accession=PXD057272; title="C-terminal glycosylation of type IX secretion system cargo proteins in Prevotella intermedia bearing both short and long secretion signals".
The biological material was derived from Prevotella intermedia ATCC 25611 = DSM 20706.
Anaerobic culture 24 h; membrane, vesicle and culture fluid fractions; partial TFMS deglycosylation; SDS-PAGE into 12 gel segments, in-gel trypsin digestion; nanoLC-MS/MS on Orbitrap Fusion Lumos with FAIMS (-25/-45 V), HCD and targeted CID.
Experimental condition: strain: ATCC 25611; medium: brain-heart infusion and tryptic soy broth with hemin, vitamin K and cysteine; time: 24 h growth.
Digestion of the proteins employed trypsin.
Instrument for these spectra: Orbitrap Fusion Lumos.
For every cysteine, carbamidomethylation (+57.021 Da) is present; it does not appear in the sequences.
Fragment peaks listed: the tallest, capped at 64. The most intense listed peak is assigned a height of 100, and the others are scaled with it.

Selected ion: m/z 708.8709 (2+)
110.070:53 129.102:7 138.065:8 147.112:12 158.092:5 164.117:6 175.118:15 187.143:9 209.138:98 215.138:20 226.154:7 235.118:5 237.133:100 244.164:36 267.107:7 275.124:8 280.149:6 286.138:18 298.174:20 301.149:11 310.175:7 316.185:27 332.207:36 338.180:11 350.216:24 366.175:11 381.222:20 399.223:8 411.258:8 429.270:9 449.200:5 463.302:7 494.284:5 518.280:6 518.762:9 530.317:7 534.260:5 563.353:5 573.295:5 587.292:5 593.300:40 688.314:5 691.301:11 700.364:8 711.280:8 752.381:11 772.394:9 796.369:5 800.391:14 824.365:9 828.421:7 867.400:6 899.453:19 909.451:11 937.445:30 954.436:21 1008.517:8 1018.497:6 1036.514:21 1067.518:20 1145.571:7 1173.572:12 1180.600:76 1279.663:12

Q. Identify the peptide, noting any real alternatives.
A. HVLLSDYAHHPK (99%)

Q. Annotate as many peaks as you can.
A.
imm H: 110.070
y1-H2O: 129.102
y1: 147.112
a2: 209.138
y2-H2O: 226.154
internal HP: 235.118
b2: 237.133
y2: 244.164
internal HH: 275.124
b3-H2O: 332.207
b3: 350.216
y3: 381.222
b4: 463.302
y4: 518.280
b9++: 518.762
y9++: 534.260
b10++: 587.292
y6: 752.381
b7: 828.421
y7: 867.400
b8: 899.453
y8: 954.436
a9: 1008.517
b9-H2O: 1018.497
b9: 1036.514
y9: 1067.518
a10: 1145.571
b10: 1173.572
y10: 1180.600
y11: 1279.663

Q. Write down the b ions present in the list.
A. b2, b3, b4, b7, b8, b9 and b10.

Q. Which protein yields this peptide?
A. UDP-N-acetylmuramate--L-alanine ligase (murC, A0A2A6EFV3), residues 327 to 338 (not unique: other genes encoding it, 9).

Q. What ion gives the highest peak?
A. The m/z 237.133 peak is b2, meaning the first 2 residues (HV), charge 1+.

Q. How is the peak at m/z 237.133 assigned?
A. m/z 237.133 is identified as b2, representing the first 2 residues (HV), charge 1+.